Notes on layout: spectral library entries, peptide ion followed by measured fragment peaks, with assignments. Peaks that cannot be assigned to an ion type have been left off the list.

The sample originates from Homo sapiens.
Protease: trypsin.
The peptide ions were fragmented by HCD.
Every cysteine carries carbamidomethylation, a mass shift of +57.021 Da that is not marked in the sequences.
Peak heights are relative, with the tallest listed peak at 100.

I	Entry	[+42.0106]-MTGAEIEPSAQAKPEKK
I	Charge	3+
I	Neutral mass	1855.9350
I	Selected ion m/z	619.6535
m/z (Th),INTENSITY,Ion
101.072,10,immonium Q
102.056,15,immonium E
104.053,45,immonium M
129.066,9,int(GA)
129.102,34,y1-H2O
130.087,10,y1-NH3
146.064,24,a1
147.113,23,y1
159.077,34,int(TG)
174.059,24,b1
185.092,13,int(PS)
201.087,17,int(AE)
215.139,25,int(EI-CO)
225.123,9,int(EI-H2O)
230.113,25,int(TGA)
243.134,19,int(EI)
257.096,17,b2-H2O
258.109,18,int(GAE)
275.105,12,b2
275.208,20,y2
314.117,59,b3-H2O
332.128,32,b3
359.156,25,int(TGAE)
385.154,15,b4-H2O
403.164,14,b4
501.304,26,y4
514.194,17,b5-H2O
533.309,8,y10-H2O^2
542.312,100,y10^2
583.322,10,int(PSAQAK)
597.828,50,y11-H2O^2
606.833,28,y11^2
613.648,18,precursor-H2O^3
663.375,37,y12^2
700.441,9,y6
718.893,14,y13-H2O^2
719.394,17,y13-H2O^2 iso1
727.895,37,y13^2
763.413,25,y14^2
791.925,33,y15^2
842.452,16,y16^2
1083.616,46,y10
1212.660,11,y11
//
ID confidence: confident

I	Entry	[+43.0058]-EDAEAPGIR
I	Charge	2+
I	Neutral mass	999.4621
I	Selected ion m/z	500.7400
m/z (Th),INTENSITY,Ion
145.061,38,a1
155.082,6,int(PG)
158.092,6,y1-NH3
159.076,7,int(DA-CO)
173.055,74,b1
175.119,35,y1
187.071,7,int(DA)
201.087,17,int(AE)
288.082,76,b2
298.103,6,int(DAE-H2O)
316.113,11,int(DAE)
331.122,9,a3
359.119,27,b3
425.250,26,y4-NH3
442.276,94,y4
496.290,7,y5-NH3
513.314,100,y5
624.344,13,y6-H2O
642.354,84,y6
713.393,44,y7
810.408,6,y8-H2O
828.419,77,y8
//
ID confidence: probable

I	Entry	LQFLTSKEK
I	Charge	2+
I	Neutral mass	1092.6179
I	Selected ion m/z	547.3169
m/z (Th),INTENSITY,Ion
101.071,6,immonium Q
102.055,5,immonium E
120.081,40,immonium F
129.102,71,y1-H2O
130.086,19,y1-NH3
147.112,26,y1
214.154,7,a2
225.123,33,b2-NH3
233.164,10,int(FL-CO)
242.149,99,b2
258.144,7,y2-H2O
261.159,10,int(FL)
276.155,7,y2
317.181,8,int(TSK)
362.205,4,int(FLT)
372.190,5,b3-NH3
389.217,19,b3
404.249,6,y3
446.224,5,int(TSKE)
481.768,19,y8-H2O^2
482.263,19,y8-NH3^2
490.774,7,y8^2
491.281,17,y4
592.329,29,y5
705.413,30,y6
834.472,5,y7-H2O
852.481,100,y7
963.513,9,y8-NH3
980.540,6,y8
//
ID confidence: confident

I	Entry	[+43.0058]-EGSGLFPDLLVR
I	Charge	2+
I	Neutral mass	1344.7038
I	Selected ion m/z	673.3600
m/z (Th),INTENSITY,Ion
120.081,16,immonium F
145.060,13,a1
173.055,30,b1
175.119,19,y1
212.066,3,b2-H2O
213.087,3,int(PD)
230.077,15,b2
258.144,3,int(SGL)
274.188,5,y2
289.115,4,a3
299.098,11,b3-H2O
315.167,3,int(GSGL)
317.108,5,b3
326.171,7,int(PDL)
356.119,51,b4-H2O
356.721,5,y6^2
374.130,32,b4
387.269,4,y3
430.255,3,y7^2
439.255,4,int(PDLL)
469.201,3,b5-H2O
487.213,11,b5
500.354,32,y4
615.381,7,y5
695.408,3,y6-NH3
712.433,100,y6
842.479,3,y7-NH3
859.502,69,y7
972.587,12,y8
1029.607,20,y9
1173.661,19,y11
//
ID confidence: probable